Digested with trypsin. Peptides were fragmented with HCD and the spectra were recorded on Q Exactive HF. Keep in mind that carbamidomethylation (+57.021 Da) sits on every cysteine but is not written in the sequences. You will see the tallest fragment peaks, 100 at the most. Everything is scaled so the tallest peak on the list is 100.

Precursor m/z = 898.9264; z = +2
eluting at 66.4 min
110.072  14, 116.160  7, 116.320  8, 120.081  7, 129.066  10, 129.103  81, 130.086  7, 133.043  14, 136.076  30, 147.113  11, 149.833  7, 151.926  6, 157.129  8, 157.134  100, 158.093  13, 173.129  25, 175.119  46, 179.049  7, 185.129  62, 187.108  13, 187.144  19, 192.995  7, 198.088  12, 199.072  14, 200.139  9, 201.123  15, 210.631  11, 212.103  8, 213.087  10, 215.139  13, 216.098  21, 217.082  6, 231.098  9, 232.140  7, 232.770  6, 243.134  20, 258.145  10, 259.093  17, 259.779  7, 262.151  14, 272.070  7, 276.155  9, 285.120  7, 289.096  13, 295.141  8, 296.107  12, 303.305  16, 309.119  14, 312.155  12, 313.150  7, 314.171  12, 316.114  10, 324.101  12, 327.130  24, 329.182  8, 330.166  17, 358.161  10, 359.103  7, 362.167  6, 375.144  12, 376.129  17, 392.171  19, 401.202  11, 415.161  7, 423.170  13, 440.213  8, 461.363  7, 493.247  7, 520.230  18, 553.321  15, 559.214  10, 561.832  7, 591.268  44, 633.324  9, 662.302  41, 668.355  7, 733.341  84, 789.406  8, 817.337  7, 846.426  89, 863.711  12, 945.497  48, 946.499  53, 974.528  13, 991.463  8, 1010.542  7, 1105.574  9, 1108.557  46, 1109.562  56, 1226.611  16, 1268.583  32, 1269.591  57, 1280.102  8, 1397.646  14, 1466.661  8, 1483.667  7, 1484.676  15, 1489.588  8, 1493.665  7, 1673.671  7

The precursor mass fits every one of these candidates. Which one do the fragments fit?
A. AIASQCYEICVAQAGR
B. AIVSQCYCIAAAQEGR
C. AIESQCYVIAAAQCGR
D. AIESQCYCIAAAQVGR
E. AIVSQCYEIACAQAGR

Option: C; peptide: AIESQCYVIAAAQCGR. For the b and y ions, the match counts are 3 for A, 3 for B, 15 for C, 10 for D and 6 for E.

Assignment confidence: 99%
Ion assignments: 133.043 immonium C(cam) | 136.076 immonium Y | 157.134 a(2) | 158.093 y(1)-NH3 | 175.119 y(1) | 185.129 b(2) | 198.088 int SQ-H2O | 199.072 int ES-H2O | 215.139 int IE-CO | 216.098 int SQ | 217.082 int ES | 232.140 y(2) | 243.134 int IE | 289.096 int QC | 296.107 int CY-CO | 312.155 int IES-H2O | 314.171 b(3) | 324.101 int CY | 330.166 int IES | 375.144 y(3)-NH3 | 376.129 int SQC | 392.171 y(3) | 401.202 b(4) | 423.170 int CYV | 520.230 y(4) | 591.268 y(5) | 662.302 y(6) | 733.341 y(7) | 846.426 y(8) | 945.497 y(9) | 946.499 y(9) isotope | 1108.557 y(10) | 1109.562 y(10) isotope | 1268.583 y(11) | 1466.661 y(13)-NH3 | 1483.667 y(13)